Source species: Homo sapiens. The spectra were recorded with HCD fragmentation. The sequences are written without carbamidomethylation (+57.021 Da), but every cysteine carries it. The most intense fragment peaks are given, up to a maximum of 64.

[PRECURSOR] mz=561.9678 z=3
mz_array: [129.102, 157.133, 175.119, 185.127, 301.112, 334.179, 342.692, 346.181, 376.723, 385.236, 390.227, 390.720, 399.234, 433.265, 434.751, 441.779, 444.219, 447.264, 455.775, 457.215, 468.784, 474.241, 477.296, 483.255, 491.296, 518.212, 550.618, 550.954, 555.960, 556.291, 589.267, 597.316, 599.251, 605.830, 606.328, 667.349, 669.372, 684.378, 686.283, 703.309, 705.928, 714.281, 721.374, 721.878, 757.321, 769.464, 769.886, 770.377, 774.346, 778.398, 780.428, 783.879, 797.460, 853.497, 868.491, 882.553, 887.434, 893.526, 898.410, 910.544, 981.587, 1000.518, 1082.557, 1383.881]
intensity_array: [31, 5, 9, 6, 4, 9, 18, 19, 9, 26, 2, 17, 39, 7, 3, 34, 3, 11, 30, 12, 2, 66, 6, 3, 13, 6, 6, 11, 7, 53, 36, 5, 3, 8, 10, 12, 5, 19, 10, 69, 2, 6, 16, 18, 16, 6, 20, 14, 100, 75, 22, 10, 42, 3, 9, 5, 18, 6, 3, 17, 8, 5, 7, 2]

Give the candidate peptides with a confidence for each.
KNGRVEIIANDQGNR, near certain

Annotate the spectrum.
157.133 = internal IA-CO | 175.119 = y1+ | 185.127 = internal IA | 301.112 = internal AND | 334.179 = b6-NH3++ | 342.692 = b6++ | 346.181 = y3+ | 390.227 = b7-H2O++ | 390.720 = b7-NH3++ | 399.234 = b7++ | 444.219 = y8++ | 447.264 = b8-NH3++ | 455.775 = b8++ | 457.215 = y4-NH3+ | 474.241 = y4+ | 491.296 = b9++ | 555.960 = prec-H2O+++ | 556.291 = prec-NH3+++ | 589.267 = y5+ | 597.316 = b11-NH3++ | 605.830 = b11++ | 606.328 = b11++ M+1 | 667.349 = b6-NH3+ | 684.378 = b6+ | 686.283 = y6-NH3+ | 703.309 = y6+ | 721.374 = y13++ | 721.878 = y13++ M+1 | 757.321 = y7-NH3+ | 769.464 = a7+ | 769.886 = y14-NH3++ | 774.346 = y7+ | 778.398 = y14++ | 780.428 = b7-NH3+ | 797.460 = b7+ | 882.553 = a8+ | 887.434 = y8+ | 910.544 = b8+ | 981.587 = b9+ | 1000.518 = y9+

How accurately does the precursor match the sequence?
The theoretical value, m/z 561.9677, yields a relative error of +0.2 ppm.

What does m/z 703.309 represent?
What appears at m/z 703.309 is y6+, namely the last 6 residues (NDQGNR), charge 1+.

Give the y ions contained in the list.
y1, y3, y4, y5, y6, y7, y8, y9, y13 and y14.